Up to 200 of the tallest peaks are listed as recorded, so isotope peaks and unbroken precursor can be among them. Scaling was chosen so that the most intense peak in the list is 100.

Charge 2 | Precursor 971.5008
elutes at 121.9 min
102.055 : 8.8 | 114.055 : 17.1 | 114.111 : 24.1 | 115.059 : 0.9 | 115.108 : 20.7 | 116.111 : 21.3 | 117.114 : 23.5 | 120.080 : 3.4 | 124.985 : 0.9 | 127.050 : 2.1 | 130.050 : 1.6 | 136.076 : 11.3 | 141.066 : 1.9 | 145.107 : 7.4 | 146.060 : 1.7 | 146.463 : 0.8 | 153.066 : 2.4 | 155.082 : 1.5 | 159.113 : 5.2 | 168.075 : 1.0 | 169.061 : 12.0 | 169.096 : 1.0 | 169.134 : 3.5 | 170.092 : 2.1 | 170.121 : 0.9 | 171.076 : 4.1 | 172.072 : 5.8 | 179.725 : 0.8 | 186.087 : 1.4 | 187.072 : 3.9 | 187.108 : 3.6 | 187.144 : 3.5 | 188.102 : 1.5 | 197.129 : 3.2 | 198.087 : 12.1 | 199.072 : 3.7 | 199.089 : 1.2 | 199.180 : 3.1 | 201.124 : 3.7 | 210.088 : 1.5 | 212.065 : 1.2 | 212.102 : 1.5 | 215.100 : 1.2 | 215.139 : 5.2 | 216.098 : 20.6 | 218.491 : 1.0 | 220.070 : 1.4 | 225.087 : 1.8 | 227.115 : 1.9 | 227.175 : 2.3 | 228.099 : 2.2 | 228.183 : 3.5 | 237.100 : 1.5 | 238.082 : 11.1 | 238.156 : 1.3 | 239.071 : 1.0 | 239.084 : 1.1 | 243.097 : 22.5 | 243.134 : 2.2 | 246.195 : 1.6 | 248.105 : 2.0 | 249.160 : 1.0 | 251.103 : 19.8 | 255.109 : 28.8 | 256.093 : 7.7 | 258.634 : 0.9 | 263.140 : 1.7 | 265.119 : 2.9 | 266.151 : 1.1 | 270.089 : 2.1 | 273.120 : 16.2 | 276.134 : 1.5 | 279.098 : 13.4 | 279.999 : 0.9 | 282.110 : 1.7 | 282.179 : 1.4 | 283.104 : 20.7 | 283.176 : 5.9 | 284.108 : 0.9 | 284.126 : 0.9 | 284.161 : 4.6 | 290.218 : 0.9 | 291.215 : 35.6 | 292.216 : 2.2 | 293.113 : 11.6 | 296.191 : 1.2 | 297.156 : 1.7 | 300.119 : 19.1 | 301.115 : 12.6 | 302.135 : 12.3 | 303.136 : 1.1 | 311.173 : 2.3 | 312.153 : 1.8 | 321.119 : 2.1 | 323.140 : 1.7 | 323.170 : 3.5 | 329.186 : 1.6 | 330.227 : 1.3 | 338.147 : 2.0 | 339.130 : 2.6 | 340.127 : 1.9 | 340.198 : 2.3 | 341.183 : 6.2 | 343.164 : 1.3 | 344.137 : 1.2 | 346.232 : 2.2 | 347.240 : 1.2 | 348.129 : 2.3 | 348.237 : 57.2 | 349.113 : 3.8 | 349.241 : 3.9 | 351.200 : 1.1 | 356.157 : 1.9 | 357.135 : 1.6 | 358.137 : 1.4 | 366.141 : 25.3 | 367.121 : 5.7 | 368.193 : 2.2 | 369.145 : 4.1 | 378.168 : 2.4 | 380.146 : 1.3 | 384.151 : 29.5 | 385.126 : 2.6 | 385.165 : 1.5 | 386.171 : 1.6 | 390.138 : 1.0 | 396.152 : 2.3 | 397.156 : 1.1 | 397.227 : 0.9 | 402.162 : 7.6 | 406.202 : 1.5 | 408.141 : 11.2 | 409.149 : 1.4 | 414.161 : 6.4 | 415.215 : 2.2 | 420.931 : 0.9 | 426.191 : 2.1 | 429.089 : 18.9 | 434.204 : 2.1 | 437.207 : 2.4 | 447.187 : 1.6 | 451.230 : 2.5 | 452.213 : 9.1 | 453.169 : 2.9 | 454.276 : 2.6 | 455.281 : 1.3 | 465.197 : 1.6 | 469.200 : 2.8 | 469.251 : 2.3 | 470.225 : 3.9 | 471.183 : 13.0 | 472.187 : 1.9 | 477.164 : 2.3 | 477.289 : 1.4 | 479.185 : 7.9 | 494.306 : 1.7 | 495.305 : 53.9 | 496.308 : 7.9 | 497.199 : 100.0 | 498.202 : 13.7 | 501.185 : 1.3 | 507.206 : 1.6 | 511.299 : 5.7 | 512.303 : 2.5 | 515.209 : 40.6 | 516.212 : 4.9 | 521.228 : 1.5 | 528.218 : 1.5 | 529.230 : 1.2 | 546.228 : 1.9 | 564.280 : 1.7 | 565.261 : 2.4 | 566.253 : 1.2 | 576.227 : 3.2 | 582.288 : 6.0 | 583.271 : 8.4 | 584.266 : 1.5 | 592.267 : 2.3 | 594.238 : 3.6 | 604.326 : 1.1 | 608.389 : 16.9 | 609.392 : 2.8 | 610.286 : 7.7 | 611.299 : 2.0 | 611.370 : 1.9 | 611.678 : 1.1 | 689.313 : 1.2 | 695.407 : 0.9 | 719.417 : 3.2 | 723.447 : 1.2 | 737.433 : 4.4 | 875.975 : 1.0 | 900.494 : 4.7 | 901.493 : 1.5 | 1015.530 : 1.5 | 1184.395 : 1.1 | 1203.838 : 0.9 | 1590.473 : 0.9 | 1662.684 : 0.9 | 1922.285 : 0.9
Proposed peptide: (+42.01)-AEGNTLISVDYEIFGK(+144.10) - 99%
Formula: C85[13C]3H136N19[15N]O29
Mass error: +0.9 ppm
Explained intensity: 67%
Bonds covered: 11 of 15
Protein: Acylphosphatase-1 (ACYP1, P07311)
Position in protein: 2-17
Taxon: Homo sapiens
Measured neutral mass: 1940.987 Da
Peak labels: E immonium 102.055 | reporter ion 114.111 | reporter ion 115.108 | reporter ion 116.111 | reporter ion 117.114 | F immonium 120.080 | Y immonium 136.076 | int. SV-CO 159.113 | int. EG-H2O 169.061 | int. SV-H2O 169.096 | int. GN 172.072 | int. EG 187.072 | int. SV 187.108 | int. TL-CO 187.144 | int. NT-CO 188.102 | int. TL-H2O 197.129 | int. NT-H2O 198.087 | int. NT-H2O 13C 199.089 | int. LI-CO 199.180 | int. IS 201.124 | a2 215.100 | int. TL 215.139 | int. NT 216.098 | b2-H2O 225.087 | int. LI 227.175 | b2 243.097 | int. EI 243.134 | int. DY-CO 251.103 | int. GNT-H2O 255.109 | int. YE-CO 265.119 | int. GNT 273.120 | int. DY 279.098 | b3-H2O 282.110 | int. EGN-H2O 283.104 | int. EGN-H2O 13C 284.108 | int. SVD-H2O 284.126 | y1 291.215 | y1 13C 292.216 | int. YE 293.113 | b3 300.119 | int. EGN 301.115 | int. SVD 302.135 | int. SVD 13C 303.136 | y2-H2O 330.227 | y2 348.237 | y2 13C 349.241 | int. VDY 378.168 | a4 386.171 | b4-H2O 396.152 | b4-H2O 13C 397.156 | int. EGNT 402.162 | int. DYE 408.141 | b4 414.161 | int. SVDY 465.197 | y3 495.305 | y3 13C 496.308 | b5-H2O 497.199 | b5-H2O 13C 498.202 | int. VDYE 507.206 | b5 515.209 | b5 13C 516.212 | int. DYEI 521.228 | y4 608.389 | y4 13C 609.392 | b6-H2O 610.286 | y5-H2O 719.417 | y5 737.433 | y6 900.494 | y6 13C 901.493 | y7 1015.530

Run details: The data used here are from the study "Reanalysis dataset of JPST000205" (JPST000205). In terms of species, the sample is from Homo sapiens. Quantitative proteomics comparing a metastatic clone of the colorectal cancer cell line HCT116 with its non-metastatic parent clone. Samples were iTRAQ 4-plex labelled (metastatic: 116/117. Sample conditions: strain: HCT116; material: cells; health: colorectal cancer; itraq mix: metastatic clone (116, 117) vs non-metastatic parent clone (114, 115). The proteins were cleaved with trypsin. Instrument for these spectra: LTQ Orbitrap Velos.